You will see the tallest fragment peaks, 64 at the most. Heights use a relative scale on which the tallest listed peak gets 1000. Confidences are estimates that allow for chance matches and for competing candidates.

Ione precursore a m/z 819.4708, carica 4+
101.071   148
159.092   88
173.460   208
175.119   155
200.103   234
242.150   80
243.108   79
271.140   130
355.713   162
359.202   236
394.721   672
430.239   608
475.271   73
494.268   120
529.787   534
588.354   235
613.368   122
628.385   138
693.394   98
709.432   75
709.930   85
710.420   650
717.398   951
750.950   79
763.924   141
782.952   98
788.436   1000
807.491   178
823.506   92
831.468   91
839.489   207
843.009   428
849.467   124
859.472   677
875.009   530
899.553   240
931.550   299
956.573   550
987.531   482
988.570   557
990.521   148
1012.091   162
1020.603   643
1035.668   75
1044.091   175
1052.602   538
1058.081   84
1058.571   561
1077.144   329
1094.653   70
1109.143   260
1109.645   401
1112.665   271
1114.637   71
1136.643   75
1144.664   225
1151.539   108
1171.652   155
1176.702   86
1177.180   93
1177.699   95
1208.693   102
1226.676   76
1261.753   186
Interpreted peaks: {"175.119": "y1", "613.368": "y5", "710.420": "y6", "355.713": "y6²⁺", "823.506": "y7", "1261.753": "y11", "709.432": "y12²⁺", "782.952": "y13²⁺", "839.489": "y14²⁺", "875.009": "y15²⁺", "931.550": "y16²⁺", "988.570": "y17²⁺", "1052.602": "y18²⁺", "1109.143": "y19²⁺", "1144.664": "y20²⁺", "1208.693": "y21²⁺", "475.271": "b3", "588.354": "b4", "717.398": "b5", "788.436": "b6", "859.472": "b7", "987.531": "b8", "1058.571": "b9", "1171.652": "b10", "1226.676": "b21²⁺", "693.394": "y6-NH3", "750.950": "y13-CH4SO²⁺", "807.491": "y14-CH4SO²⁺", "843.009": "y15-CH4SO²⁺", "899.553": "y16-CH4SO²⁺", "956.573": "y17-CH4SO²⁺", "1020.603": "y18-CH4SO²⁺", "1044.091": "y18-NH3²⁺", "1077.144": "y19-CH4SO²⁺", "1112.665": "y20-CH4SO²⁺", "200.103": "AQ internal", "242.150": "LQ internal", "243.108": "QN internal", "271.140": "AAQ internal", "101.071": "imm. Q", "709.930": "y12²⁺ iso1", "1109.645": "y19²⁺ iso1"}
Best match: (+229.16)-TGSLEAAQALQNLALM(+15.99)RPELVIPPVLER
Reliability: very likely, 90%
Modifications: a TMT 6/10/11-plex tag on the N-terminus and oxidation on M16; Mass error: +6.7 ppm; Share of listed intensity explained: 76%; Backbone bonds with an ion: 19 of 27; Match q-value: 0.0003; Protein match: Proteasome activator complex subunit 4 (PSME4, Q14997); Observed mass: 3273.854 Da; Order taken from the database: T1-S3, P18-V21, P24-E27

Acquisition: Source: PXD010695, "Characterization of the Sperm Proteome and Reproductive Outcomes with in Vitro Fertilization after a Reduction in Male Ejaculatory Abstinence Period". The sample was sourced from Homo sapiens. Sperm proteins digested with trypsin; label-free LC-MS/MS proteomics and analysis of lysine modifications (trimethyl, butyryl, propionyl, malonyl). Conditions of this sample: material: sperm from semen; clinical group: normal. The proteins had been digested by trypsin. The mass spectrometer used was Orbitrap Fusion, with HCD as the fragmentation method.